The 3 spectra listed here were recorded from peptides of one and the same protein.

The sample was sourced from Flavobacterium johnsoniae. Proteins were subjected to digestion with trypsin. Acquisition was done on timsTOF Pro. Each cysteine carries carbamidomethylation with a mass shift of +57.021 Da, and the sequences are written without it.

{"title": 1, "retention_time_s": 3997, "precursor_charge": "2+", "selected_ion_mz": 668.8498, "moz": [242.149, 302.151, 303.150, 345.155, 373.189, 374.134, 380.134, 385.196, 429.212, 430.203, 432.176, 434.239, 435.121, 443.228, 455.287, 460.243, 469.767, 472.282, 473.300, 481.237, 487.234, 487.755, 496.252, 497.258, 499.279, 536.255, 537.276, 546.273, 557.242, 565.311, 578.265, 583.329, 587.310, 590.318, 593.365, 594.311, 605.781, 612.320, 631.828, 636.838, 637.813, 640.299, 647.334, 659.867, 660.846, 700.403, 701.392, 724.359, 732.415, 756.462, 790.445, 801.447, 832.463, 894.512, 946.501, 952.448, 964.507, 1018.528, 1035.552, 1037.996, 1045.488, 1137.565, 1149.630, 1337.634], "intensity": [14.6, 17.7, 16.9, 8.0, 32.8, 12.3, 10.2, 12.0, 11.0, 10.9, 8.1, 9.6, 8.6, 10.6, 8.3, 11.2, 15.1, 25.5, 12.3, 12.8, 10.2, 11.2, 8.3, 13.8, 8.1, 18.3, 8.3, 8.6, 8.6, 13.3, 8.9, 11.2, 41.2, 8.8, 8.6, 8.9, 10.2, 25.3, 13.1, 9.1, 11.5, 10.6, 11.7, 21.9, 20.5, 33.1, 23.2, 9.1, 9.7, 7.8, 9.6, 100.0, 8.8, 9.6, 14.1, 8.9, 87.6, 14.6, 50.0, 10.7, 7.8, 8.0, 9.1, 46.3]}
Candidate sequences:
* MGLAYTIDSPIR	high
Ion assignments:
242.149	GLA internal
302.151	b3
373.189	b4
472.282	y4
536.255	b5
587.310	y5
700.403	y6
801.447	y7
946.501	y8-H2O
952.448	b9
964.507	y8
1018.528	y9-NH3
1035.552	y9

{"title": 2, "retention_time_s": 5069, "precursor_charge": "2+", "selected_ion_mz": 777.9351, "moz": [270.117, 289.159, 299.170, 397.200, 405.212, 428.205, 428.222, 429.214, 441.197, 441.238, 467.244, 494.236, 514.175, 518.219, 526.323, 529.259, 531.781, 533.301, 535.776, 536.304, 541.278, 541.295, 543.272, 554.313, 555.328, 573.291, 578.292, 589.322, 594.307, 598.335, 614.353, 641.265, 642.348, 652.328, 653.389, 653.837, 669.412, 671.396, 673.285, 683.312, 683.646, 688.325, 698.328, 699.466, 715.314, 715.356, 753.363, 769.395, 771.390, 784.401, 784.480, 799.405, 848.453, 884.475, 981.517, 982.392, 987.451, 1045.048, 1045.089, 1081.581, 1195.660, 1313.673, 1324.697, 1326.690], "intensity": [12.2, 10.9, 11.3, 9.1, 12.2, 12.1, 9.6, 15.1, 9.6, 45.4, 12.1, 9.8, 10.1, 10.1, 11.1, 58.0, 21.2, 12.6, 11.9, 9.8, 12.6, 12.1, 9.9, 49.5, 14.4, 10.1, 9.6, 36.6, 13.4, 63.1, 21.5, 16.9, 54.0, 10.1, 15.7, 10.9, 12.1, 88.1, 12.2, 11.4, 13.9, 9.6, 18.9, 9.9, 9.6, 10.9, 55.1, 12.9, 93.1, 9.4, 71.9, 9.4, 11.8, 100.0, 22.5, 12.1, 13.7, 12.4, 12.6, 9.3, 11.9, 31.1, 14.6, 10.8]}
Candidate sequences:
* TELNAIQ[+0.9840]IPTLELV	high
Ion assignments:
299.170	LNA internal
441.197	b4-NH3
529.259	b5
614.353	a6
642.348	b6
653.389	y6-H2O
671.396	y6
753.363	b7-H2O
771.390	b7
784.480	y7
884.475	b8
981.517	b9
1195.660	b11
1324.697	b12

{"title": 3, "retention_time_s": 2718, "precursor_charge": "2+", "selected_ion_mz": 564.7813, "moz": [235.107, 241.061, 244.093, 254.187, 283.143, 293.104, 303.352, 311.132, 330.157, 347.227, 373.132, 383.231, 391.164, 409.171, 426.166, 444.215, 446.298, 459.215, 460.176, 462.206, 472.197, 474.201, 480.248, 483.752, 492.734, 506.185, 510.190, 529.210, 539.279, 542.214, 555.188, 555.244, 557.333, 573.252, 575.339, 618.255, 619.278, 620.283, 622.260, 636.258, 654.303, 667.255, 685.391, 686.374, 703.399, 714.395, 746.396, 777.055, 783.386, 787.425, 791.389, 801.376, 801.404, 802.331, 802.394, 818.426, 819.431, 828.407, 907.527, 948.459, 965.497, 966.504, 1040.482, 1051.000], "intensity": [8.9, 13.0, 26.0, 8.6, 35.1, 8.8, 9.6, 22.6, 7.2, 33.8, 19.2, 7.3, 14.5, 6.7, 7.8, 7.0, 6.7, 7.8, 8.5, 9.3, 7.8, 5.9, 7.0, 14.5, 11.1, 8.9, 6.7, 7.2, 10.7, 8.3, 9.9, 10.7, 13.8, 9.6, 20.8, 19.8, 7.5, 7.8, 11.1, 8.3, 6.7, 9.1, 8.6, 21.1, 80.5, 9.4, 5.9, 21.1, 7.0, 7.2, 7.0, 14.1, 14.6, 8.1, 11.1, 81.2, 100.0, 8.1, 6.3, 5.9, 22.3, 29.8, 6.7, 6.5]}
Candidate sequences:
* YFDQEVSLK	high
Ion assignments:
283.143	a2
347.227	y3
391.164	FDQ internal
426.166	b3
446.298	y4
557.333	y5-H2O
575.339	y5
685.391	y6-H2O
686.374	y6-NH3
703.399	y6
801.404	y7-NH3
818.426	y7
948.459	y8-NH3
965.497	y8

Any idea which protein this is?
Uncharacterized protein (SAMN05444388_11124, A0A1M5T826).

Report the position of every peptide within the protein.
MGLAYTIDSPIR (14-25), YFDQEVSLK (490-498), TELNAIQIPTLELV (589-602).

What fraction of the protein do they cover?
35 of 602 amino acid residues (6%).